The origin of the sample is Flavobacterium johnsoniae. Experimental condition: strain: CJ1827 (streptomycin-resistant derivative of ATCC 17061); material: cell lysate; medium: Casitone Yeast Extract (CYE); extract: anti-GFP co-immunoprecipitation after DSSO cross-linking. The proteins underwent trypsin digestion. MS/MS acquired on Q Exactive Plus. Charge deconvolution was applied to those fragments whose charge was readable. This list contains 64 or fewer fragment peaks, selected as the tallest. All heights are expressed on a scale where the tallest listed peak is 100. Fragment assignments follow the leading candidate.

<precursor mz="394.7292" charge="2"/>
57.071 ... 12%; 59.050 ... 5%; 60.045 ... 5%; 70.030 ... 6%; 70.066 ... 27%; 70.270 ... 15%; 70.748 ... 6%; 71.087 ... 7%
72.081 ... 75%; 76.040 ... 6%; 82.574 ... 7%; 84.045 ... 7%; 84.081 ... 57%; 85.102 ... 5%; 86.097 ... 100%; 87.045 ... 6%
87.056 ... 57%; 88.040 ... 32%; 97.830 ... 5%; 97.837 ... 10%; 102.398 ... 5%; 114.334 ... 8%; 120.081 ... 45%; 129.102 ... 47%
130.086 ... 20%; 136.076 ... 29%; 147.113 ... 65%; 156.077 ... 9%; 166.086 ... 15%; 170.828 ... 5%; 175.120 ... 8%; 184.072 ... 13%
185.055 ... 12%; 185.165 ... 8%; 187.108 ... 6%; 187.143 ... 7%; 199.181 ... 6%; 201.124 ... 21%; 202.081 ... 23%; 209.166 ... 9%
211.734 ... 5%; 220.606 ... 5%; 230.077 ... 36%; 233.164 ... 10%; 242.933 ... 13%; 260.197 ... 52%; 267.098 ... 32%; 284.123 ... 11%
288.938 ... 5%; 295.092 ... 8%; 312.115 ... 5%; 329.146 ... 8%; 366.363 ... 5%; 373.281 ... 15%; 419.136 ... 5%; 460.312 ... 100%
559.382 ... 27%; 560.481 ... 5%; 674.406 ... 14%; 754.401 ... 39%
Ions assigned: y1 +K at 147.113; y2 +L at 260.197; y3 +L at 373.281; y4 +S at 460.312; y5 +V at 559.382; y6 +D at 674.406; b2 +ND at 230.077; b3 +V at 329.146; y1-H2O at 129.102; y1-NH3 at 130.086; b3-NH3 at 312.115; a1 at 87.056; a2 at 202.081; internal VS at 187.108; internal SL at 201.124; imm(S) at 60.045; imm(V) at 72.081; imm(K-NH3) at 84.081; imm(L/I) at 86.097; imm(D) at 88.040
Assignment: NDVSLLK
Estimated confidence: 99%
Modifications: none; Formula: C34H61N9O12; Error: -0.2 ppm; Intensity explained: 63%; From protein: Uncharacterized protein (BKM63_19670, A0A1J7C3A5); Location: 416-422; Taxon: Flavobacterium johnsoniae; Measured neutral mass: 787.444 Da; Stretches of unproven order: none